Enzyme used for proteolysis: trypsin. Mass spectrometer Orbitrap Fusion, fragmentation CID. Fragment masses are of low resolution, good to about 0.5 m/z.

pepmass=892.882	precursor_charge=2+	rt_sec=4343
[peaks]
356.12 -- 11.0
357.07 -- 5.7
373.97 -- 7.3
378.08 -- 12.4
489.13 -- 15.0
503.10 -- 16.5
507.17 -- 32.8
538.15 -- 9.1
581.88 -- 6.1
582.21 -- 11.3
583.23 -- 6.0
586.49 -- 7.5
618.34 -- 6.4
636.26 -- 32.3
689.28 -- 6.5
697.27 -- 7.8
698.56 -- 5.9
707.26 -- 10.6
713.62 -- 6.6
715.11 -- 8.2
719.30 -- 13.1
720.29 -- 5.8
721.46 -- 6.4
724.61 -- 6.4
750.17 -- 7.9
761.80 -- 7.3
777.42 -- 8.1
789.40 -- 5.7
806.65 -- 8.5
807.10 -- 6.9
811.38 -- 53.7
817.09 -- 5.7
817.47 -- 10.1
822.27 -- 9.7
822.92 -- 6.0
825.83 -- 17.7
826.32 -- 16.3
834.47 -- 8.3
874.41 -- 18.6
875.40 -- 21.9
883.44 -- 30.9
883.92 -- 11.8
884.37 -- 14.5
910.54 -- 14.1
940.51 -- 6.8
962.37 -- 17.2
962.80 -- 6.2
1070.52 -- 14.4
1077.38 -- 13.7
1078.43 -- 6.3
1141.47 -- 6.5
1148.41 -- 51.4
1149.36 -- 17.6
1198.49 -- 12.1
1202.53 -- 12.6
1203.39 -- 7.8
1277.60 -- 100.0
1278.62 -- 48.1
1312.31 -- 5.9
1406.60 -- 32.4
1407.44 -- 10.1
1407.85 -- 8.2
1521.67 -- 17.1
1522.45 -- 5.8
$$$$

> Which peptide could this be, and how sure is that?
ATWNNGAC(+57.02)VSGEFTDR (confidence 0.99)

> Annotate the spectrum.
- 811.38: y_7
- 883.44: prec-H2O²⁺
- 875.40: b_8
- 1070.52: y_9
- 910.54: y_8
- 1198.49: y_11
- 707.26: y_6-NH3
- 697.27: b_7-H2O
- 807.10: y_14²⁺
- 1141.47: y_10

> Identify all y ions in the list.
y7, y8, y9, y10, y11 and y14.

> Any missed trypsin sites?
Count: 0.